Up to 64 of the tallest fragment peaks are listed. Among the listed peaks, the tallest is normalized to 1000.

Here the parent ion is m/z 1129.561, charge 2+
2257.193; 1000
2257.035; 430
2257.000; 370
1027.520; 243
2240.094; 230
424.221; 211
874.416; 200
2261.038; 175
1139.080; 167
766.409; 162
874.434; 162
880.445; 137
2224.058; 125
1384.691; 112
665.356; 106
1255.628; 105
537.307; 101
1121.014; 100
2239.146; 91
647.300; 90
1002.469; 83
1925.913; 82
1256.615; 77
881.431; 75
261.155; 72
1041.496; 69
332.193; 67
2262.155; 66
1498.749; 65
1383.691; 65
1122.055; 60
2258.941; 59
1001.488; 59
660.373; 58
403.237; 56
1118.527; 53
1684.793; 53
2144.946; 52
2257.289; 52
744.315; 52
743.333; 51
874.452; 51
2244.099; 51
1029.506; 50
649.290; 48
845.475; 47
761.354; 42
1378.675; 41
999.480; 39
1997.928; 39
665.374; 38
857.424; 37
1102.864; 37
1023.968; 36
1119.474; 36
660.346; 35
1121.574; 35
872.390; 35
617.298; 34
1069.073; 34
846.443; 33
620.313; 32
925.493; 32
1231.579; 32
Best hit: FLAADENIQDIFNTQIYNK as its M+1 isotope (85%); alternatively FLAADENIQ(deam)DIFNTQIYNK (5%)
Deamidation and a 13C precursor both add about 1 Da.
Source protein: Teneurin-like YD-shell domain-containing protein (D1632_10710, A0A3M7LBY0) | Organism: Chryseobacterium nematophagum | Precursor neutral mass: 2257.107 Da (M+1 peak) | Stretches of unproven order: F1-L2, D5-E6, D10-I11, Y17-K19
Explained peaks under the best match: b2 at 261.155, b3 at 332.193, b4 at 403.237, y3 at 424.221, y4 at 537.307, b6 at 647.300, y5 at 665.356, b7-18 at 743.333, b7-17 at 744.315, b7 at 761.354, y6 at 766.409, b8 at 874.434, y7 at 880.445, b9 at 1002.469, y8 at 1027.520, y10 at 1255.628, y11 at 1383.691, y11 13C at 1384.691, y16 at 1925.913

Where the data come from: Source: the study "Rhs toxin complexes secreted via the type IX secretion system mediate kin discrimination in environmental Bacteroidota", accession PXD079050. The sample analysed here came from Chryseobacterium nematophagum. Sample conditions: material: culture supernatant (secreted proteins); genotype: wild type; time: overnight culture; extract: TCA precipitation. Enzyme: trypsin. The experiment used timsTOF HT as its mass spectrometer.